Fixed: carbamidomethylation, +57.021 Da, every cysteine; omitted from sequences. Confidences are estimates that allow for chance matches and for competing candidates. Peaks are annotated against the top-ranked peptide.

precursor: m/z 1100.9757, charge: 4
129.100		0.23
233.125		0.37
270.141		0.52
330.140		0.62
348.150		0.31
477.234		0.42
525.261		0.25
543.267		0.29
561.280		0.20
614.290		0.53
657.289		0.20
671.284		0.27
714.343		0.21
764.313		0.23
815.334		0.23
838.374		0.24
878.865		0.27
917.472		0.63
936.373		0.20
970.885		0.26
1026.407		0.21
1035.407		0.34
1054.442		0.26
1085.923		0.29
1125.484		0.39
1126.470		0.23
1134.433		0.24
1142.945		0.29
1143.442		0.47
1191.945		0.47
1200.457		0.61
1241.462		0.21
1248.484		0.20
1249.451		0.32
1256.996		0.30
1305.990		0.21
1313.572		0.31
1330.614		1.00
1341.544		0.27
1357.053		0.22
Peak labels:
| m/z | ion |
|---|---|
| 1330.614 | b(13) |
| 917.472 | b(9) |
| 330.140 | internal-PYS-H2O |
| 1200.457 | y(32)+++ |
| 614.290 | y(5) |
| 270.141 | b(3)-H2O |
| 1143.442 | y(21)-H3PO4++ M+1 |
| 1191.945 | y(21)++ |
| 477.234 | y(4) |
| 1125.484 | y(10) |
| 1035.407 | y(19)-H3PO4++ |
| 1249.451 | y(22)++ |
| 348.150 | internal-PYS |
| 1256.996 | y(23)-H3PO4++ |
| 1142.945 | y(21)-H3PO4++ |
| 1085.923 | y(20)-H3PO4++ |
| 543.267 | b(6)-H2O |
| 671.284 | y(12)++ |
| 878.865 | y(16)++ |
| 1341.544 | y(12) |
| 1054.442 | y(9) |
| 970.885 | y(18)-H3PO4++ |
| 838.374 | y(7) |
| 764.313 | y(14)++ |
| 1126.470 | y(10) M+1 |
| 1357.053 | y(25)-H3PO4++ |
| 714.343 | b(14)++ |
| 1305.990 | y(23)++ |
| 936.373 | y(17)++ |
| 561.280 | b(6) |
Possible sequences:
1) SSISSVLKDPDSNPYSLLDNTES(+79.97)DQTADTDASESHHSTNR [probable, 95%]
PTMs: phosphorylation on S23; Molecular formula: C175H275N52O79P; Precursor error: -2.3 ppm; From protein: RNA-binding protein FXR1 (FXR1, P51114); Position in protein: 463-502; Taxon: Homo sapiens; Stretches of unproven order: S1-V6, L7-K8, P10-N13, Y15-L17, N20-S23, Q25-T26, A27-D28, T29-D30, S32-E33, S34-H35, S37-R40

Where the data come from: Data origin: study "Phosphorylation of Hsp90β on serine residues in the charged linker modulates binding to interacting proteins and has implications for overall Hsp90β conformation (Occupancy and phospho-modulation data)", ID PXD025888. Taxonomy: Homo sapiens. Tandem mass spectra were obtained on Orbitrap Fusion.